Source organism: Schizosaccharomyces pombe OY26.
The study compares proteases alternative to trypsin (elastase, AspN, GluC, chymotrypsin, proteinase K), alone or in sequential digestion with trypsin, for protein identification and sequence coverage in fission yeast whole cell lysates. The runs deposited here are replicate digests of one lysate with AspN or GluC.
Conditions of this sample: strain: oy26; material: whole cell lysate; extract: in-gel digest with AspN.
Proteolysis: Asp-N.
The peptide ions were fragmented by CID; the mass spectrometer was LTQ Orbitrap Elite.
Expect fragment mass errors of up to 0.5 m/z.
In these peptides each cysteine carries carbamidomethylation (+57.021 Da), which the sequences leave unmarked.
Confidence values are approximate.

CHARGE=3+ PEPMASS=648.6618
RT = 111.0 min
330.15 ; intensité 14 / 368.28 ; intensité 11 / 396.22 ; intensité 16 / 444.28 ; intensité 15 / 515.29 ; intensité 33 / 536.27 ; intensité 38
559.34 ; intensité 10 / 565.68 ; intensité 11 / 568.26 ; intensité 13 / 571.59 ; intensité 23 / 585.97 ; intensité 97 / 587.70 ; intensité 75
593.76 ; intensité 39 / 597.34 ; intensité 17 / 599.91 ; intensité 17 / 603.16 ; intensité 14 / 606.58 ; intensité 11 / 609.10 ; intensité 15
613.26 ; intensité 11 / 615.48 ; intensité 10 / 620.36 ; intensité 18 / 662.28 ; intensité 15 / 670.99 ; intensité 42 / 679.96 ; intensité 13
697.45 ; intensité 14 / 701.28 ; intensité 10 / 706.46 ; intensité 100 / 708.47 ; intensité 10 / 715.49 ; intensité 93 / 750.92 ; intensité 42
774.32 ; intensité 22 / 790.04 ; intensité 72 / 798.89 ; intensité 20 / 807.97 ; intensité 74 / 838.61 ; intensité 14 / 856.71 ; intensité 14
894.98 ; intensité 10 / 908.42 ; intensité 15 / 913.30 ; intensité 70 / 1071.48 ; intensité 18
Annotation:
- 330.15: y3+ +PIT
- 444.28: y4+ +N
- 515.29: y5+ +A
- 774.32: y8+ +STA
- 609.10: b6+
- 708.47: b7+ +V
- 908.42: b9+ +EA
- 1071.48: b10+ +Y
- 536.27: b10++
- 585.97: b11++ +V
- 679.96: b13++ +ST
- 715.49: b14++ +A
- 750.92: b15++ +A
- 807.97: b16++ +N
- 856.71: b17++ +P
- 913.30: b18++ +I
- 568.26: y6-H2O+
- 620.36: b12-H2O++
- 670.99: b13-H2O++
- 706.46: b14-H2O++
- 798.89: b16-H2O++
Peptide candidates: {"DALTHAVEAYVSTAANPIT": "very high"}
Calculated mass: 1942.9636 Da; Share of listed intensity explained: 66%; Bond coverage: 11 of 18; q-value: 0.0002; From protein: Alcohol dehydrogenase 4 (adh4, Q09669); Protein positions: 237-255; Taxon: Schizosaccharomyces pombe; Neutral mass: 1942.964 Da